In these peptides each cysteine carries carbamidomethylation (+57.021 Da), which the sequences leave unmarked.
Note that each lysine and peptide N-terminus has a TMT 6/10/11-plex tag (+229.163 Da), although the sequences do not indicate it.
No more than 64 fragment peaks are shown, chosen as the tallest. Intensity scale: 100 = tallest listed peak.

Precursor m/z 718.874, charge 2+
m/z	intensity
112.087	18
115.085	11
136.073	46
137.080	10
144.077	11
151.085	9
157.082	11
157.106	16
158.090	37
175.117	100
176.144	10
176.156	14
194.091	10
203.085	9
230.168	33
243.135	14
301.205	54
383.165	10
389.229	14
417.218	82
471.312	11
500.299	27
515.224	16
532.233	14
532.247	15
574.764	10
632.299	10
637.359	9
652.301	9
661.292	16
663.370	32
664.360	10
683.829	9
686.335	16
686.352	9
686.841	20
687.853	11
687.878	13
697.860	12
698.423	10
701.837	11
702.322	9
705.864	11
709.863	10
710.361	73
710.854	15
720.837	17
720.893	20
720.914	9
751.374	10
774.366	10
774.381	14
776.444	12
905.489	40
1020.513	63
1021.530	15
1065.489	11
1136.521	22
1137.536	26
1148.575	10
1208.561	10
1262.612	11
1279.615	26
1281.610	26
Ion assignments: 175.117 [y1 +R], 417.218 [y4 +GAN], 532.247 [y5 +D], 661.292 [y6 +E], 774.381 [y7 +L], 1065.489 [y9 +QY], 1136.521 [y10 +A], 301.205 [b1 +A], 500.299 [b3 +AQ], 663.370 [b4 +Y], 776.444 [b5 +L], 905.489 [b6 +E], 1020.513 [b7 +D], 1148.575 [b9 +GA], 1262.612 [b10 +N], 157.106 [y1-H2O], 158.090 [y1-NH3], 515.224 [y5-NH3], 709.863 [prec-H2O++], 710.361 [prec-NH3++], 243.135 [internal-LE], 112.087 [imm R-NH3], 136.073 [imm Y], 230.168 [whole tag]
Sequence: AAQYLEDGANR
Probability: 0.99
Lower-ranked matches: none close
Modifications: only the fixed ones; Calculated monoisotopic mass: 1435.7258 Da; Bonds covered: 9 of 10; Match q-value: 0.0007; Source protein: Protein kinase domain-containing protein (HaLaN_18896, A0A699ZG65); Precursor neutral mass: 1435.733 Da; Stretches of unproven order: G8-A9

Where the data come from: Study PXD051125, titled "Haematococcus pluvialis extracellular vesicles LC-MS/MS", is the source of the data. Sample details: organism: Haematococcus pluvialis; material: extracellular vesicles from culture medium; treatment: high light (350 µmol/m2/s) and sodium acetate (45 mM) stress; extract: exosome protein extraction kit, tryptic peptides; method: TMT labelling, HPLC fractionation, LC-MS/MS. Proteins were subjected to digestion with trypsin.